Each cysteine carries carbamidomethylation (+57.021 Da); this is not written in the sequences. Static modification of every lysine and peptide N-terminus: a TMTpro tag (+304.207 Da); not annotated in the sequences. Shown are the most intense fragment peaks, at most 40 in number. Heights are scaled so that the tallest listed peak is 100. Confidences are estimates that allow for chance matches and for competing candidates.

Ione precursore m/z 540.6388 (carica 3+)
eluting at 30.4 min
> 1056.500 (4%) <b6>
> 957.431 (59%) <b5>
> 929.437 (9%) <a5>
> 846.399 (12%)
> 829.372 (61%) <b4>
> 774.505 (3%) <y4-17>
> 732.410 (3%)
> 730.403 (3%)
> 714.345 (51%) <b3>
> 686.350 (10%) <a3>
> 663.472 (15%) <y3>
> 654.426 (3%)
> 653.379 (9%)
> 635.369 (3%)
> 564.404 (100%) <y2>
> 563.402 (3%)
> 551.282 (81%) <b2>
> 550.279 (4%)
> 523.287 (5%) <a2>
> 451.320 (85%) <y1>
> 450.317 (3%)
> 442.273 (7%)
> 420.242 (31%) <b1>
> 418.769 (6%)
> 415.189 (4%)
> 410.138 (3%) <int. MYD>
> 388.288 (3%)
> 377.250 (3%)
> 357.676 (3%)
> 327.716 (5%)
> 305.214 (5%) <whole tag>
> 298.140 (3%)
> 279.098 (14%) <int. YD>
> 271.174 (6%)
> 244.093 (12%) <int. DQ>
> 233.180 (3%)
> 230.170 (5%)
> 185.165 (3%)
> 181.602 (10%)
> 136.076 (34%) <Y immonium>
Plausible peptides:
  DMYDQVLK, 99%
Modified residues: only the fixed ones
Calculated mass: 1618.8886 Da
Error: +3.7 ppm
Explained intensity: 84%
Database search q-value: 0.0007
Source protein: Acetyl-CoA carboxylase 1 (Acaca, Q5SWU9)
Location: 2054-2061
Organism: Mus musculus
Stretches of unproven order: none

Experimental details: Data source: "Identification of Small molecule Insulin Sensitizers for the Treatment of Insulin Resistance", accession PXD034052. Organism of origin: Mus musculus. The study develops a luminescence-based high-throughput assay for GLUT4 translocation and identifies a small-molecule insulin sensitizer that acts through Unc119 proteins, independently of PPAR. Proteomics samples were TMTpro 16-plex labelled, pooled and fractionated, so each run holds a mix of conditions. Conditions of this sample: multiplex: pooled TMTpro-16plex channels of mixed experimental conditions. The sample was digested using trypsin. MS/MS on Orbitrap Eclipse, fragmentation by HCD.